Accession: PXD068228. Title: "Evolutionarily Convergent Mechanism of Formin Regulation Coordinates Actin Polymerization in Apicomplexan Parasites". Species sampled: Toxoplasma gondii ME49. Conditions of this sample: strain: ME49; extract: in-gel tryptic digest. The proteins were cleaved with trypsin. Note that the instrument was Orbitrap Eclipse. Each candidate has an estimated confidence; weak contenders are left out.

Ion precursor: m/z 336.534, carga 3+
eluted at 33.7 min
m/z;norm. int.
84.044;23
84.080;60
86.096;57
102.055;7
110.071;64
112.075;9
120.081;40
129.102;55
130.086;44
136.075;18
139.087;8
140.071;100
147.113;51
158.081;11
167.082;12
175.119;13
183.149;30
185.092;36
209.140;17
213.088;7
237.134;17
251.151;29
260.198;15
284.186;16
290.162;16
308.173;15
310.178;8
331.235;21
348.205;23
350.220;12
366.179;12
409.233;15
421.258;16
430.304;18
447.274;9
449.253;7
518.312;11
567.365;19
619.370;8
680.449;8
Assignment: ETPLHVALK
Confidence: 0.99
Elemental formula: C46H78N12O13; Monoisotopic mass: 1006.5811 Da; Protein: Ankyrin repeat-containing protein (TGME49_216680, S8EQB0); Precursor neutral mass: 1006.580 Da; Residues whose order the peaks leave open: E1-P3
Identified fragments: H immonium = 110.071, K-NH3 immonium = 84.080, L/I immonium = 86.096, y1-H2O = 129.102, y1 = 147.113, y1-NH3 = 130.086, E-H2O immonium = 84.044, internal PLH = 348.205, y3 = 331.235, y5 = 567.365, y4 = 430.304, y5++ = 284.186, internal LHVA = 421.258, internal HVA = 308.173, y2 = 260.198, internal LHV = 350.220, internal PLHVA = 518.312, internal PLHV = 447.274, y6 = 680.449, b2-H2O = 213.088, a1 = 102.055, internal TPLH = 449.253